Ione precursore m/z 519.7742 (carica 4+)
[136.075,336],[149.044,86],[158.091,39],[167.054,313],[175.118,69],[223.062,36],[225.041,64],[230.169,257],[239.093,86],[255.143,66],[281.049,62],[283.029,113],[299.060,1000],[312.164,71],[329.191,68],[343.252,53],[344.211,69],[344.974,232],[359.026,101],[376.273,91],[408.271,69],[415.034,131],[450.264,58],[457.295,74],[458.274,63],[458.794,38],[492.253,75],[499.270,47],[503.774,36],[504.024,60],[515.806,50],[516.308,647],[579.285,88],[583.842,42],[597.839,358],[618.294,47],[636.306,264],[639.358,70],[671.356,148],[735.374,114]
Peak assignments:
136.075,Imm-Y
158.091,y1-NH3+
175.118,y1+
230.169,intact tag
255.143,y2-NH3+
312.164,y3-NH3+
329.191,y3+
343.252,b1+
408.271,b3++
458.274,b2+
458.794,b4++
492.253,y4+
503.774,p-CH4SO++++
504.024,p-CH4SO++++ M+1
516.308,b5++
579.285,y5+
597.839,b6++
618.294,y6-H2O+
636.306,y6+
671.356,b7++
735.374,y7+
Rank 1: [TMT6plex]-IDK[TMT6plex]TDYM[Oxidation]VGSYGPR (prob. 0.99)
Molecular formula: C86[13C]8H148N20[15N]2O28S | Monoisotopic mass: 2075.0763 Da | Precursor mass error: -4.1 ppm | Matched intensity: 52% | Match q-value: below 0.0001 | Organism: Mus musculus | Observed mass: 2075.068 Da

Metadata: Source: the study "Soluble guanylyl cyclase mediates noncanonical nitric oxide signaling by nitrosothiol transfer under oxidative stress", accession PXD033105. Species in the dataset: Mus musculus and Rattus norvegicus. Enzyme: trypsin. Instrument of acquisition: Q Exactive HF.